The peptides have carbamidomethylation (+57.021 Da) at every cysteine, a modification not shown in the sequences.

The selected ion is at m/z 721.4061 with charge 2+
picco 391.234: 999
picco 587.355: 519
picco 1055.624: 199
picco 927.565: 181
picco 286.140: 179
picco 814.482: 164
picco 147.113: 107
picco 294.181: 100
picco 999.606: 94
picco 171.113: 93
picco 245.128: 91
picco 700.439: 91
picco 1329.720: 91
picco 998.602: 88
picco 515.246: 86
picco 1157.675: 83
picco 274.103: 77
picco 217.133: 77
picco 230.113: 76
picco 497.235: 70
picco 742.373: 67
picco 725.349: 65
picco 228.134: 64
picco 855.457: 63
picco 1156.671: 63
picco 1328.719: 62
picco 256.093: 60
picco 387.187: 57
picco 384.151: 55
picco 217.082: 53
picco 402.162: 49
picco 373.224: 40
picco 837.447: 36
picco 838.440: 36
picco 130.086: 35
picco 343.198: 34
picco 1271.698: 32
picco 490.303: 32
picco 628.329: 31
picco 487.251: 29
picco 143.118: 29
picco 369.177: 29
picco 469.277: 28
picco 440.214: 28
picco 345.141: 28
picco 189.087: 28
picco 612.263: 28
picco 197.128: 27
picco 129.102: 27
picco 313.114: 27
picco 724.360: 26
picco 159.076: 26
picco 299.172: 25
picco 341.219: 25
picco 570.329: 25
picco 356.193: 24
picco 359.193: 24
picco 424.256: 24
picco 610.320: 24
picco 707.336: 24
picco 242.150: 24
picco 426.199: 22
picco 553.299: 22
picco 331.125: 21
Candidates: {"LGDTGALNIPVPFK": "99%"}
Matched intensity: 94% | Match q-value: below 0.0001 | Neutral mass: 1440.798 Da | Stretches of unproven order: none
Ions assigned: 391.234 y3, 587.355 y5, 1055.624 y10, 927.565 y8, 286.140 b3, 814.482 y7, 147.113 y1, 294.181 y2, 999.606 y9+i, 171.113 b2, 245.128 int(PF), 700.439 y6, 1329.720 y13+i, 998.602 y9, 515.246 b6, 1157.675 y11+i, 274.103 int(GDT), 217.133 int(PF-CO), 230.113 int(TGA), 497.235 b6-H2O, 742.373 b8, 725.349 b8-NH3, 228.134 int(LN), 855.457 b9, 1156.671 y11, 1328.719 y13, 256.093 int(GDT-H2O), 387.187 b4, 217.082 int(DT), 373.224 y3-H2O, 837.447 b9-H2O, 130.086 y1-NH3, 343.198 int(TGAL), 1271.698 y12, 490.303 y4, 628.329 b7, 487.251 a6, 143.118 a2, 369.177 b4-H2O, 345.141 int(DTGA), 189.087 int(DT-CO), 197.128 int(PV), 129.102 y1-H2O, 724.360 b8-H2O, 159.076 int(TG), 299.172 int(ALN), 341.219 int(LNI), 570.329 y5-NH3, 356.193 int(GALN), 359.193 a4, 424.256 int(NIPV), 610.320 b7-H2O, 242.150 int(GAL), 426.199 b5-H2O, 331.125 int(GDTG)

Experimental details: organism=Prevotella intermedia ATCC 25611 = DSM 20706. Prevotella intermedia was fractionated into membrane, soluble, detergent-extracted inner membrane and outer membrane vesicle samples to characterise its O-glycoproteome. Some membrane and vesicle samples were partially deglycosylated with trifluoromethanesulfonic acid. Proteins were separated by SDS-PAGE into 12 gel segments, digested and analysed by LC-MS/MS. Sample conditions: strain: ATCC 25611. The peptides result from digestion with trypsin. The experiment used Orbitrap Fusion Lumos as its mass spectrometer.